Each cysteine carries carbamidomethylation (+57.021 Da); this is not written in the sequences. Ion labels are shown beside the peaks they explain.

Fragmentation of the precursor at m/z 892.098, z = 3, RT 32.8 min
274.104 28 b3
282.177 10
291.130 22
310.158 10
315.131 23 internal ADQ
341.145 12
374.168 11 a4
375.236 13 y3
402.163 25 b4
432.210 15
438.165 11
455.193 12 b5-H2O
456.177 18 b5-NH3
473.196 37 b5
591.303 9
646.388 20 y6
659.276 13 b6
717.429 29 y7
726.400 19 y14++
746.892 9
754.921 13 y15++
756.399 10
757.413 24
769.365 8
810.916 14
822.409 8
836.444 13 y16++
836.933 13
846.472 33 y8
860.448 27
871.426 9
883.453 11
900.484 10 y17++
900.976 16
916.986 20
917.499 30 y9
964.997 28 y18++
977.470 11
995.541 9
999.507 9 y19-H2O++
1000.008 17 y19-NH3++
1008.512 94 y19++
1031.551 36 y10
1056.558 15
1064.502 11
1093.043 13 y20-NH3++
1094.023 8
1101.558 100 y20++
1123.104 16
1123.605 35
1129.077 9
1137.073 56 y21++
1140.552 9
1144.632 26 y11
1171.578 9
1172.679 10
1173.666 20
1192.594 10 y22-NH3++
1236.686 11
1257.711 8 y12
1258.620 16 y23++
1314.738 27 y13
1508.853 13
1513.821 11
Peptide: SADQAWSEQYGHGLLNAEASLASLR 99%
Chemical formula: C115H176N34O40; Theoretical neutral mass: 2673.2783 Da; Intensity explained: 63%; Bond coverage: 19 of 24; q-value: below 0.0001; Neutral mass: 2673.272 Da

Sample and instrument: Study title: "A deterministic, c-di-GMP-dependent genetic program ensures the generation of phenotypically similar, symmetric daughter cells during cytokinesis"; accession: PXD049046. The sample was obtained from Myxococcus xanthus. The study asks how the diguanylate cyclase DmxA is recruited to the cell division site in Myxococcus xanthus and how its cytokinesis-timed c-di-GMP burst yields phenotypically similar daughter cells. Proximity labelling with miniTurbo-tagged baits (DmxA, FtsK) versus an sfGFP-miniTurbo control was used in cephalexin-treated cells to find divisome partners. Sample conditions: material: cells; treatment: biotin 100 µM and cephalexin 35 µg/ml; time: 4 h; medium: 1% CTT liquid medium; extract: streptavidin enrichment of biotinylated proteins, on-bead tryptic digest. Digestion: trypsin. Spectra were acquired by HCD fragmentation; the instrument was Orbitrap Exploris 480.